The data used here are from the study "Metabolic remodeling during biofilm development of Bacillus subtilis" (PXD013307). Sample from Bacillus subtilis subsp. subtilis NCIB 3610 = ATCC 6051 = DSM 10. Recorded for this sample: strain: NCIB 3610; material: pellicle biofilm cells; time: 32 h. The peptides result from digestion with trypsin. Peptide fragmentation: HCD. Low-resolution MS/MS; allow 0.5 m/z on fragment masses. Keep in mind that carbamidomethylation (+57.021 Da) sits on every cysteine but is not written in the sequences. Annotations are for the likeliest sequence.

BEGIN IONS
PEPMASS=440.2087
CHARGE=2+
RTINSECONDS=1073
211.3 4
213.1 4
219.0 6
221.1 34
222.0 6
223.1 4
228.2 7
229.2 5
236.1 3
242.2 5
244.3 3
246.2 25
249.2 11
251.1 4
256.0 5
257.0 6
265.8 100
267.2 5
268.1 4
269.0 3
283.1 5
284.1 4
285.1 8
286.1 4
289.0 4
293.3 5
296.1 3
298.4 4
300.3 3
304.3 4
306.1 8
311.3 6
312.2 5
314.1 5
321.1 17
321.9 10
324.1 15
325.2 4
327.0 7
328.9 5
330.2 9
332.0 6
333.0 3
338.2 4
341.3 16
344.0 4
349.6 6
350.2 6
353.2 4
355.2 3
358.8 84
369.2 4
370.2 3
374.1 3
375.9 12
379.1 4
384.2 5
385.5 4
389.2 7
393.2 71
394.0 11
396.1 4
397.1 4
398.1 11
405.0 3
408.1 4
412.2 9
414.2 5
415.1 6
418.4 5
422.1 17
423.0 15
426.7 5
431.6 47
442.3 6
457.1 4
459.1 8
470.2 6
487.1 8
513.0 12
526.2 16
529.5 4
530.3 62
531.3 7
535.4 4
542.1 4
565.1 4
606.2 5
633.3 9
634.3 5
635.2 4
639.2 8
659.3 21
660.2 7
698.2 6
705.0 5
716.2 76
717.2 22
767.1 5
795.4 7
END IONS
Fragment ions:
246.2 y2 +AR
393.2 y3 +F
530.3 y4 +H
265.8 y4++
659.3 y5 +E
330.2 y5++
716.2 y6 +G
358.8 y6++
221.1 b2 +YG
487.1 b4 +EH
228.2 y2-H2O
459.1 a4
431.6 p-H2O++
394.0 y3 13C
531.3 y4 13C
660.2 y5 13C
717.2 y6 13C
Putative peptide: YGEHFAR
Confidence: firm
Modifications: none
Calculated monoisotopic mass: 878.4035 Da
Mass error: -0.7 ppm
Bond coverage: 5 of 6
Species: Bacillus subtilis
Stretches of unproven order: A6-R7